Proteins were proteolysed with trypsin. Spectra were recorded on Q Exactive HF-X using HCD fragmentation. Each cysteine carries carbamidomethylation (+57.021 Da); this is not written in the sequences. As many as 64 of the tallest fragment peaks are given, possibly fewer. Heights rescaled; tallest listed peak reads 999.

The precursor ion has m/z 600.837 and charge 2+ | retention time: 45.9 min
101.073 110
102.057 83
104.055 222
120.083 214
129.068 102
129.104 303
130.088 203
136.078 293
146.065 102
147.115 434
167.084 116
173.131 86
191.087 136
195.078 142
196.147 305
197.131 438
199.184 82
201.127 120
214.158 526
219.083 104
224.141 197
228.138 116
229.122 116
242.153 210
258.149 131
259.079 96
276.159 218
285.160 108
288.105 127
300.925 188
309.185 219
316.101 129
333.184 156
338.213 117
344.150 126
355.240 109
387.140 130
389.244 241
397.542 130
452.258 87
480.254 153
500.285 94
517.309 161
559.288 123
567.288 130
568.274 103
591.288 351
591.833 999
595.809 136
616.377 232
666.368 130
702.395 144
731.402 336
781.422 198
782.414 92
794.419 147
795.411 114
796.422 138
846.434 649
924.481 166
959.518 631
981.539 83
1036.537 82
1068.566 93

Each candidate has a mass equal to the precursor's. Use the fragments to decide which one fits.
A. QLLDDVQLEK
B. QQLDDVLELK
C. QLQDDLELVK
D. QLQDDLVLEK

The peptide is QLLDDVQLEK (A). Matched b and y fragment ions: 9 for A, 2 for B, 4 for C and 6 for D.

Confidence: high, 99%
Fragment annotation:
147.115: y1
276.159: y2
389.244: y3
517.309: y4
616.377: y5
731.402: y6
846.434: y7
959.518: y8
242.153: b2
355.240: b3
129.104: y1-H2O
130.088: y1-NH3
258.149: y2-H2O
224.141: b2-H2O
338.213: b3-NH3
452.258: b4-H2O
567.288: b5-H2O
568.274: b5-NH3
794.419: b7-H2O
1036.537: b9-H2O
101.073: a1
214.158: a2
591.833: p-H2O++
201.127: internal LD-CO
228.138: internal VQ
229.122: internal LD
344.150: internal LDD
102.057: imm(E)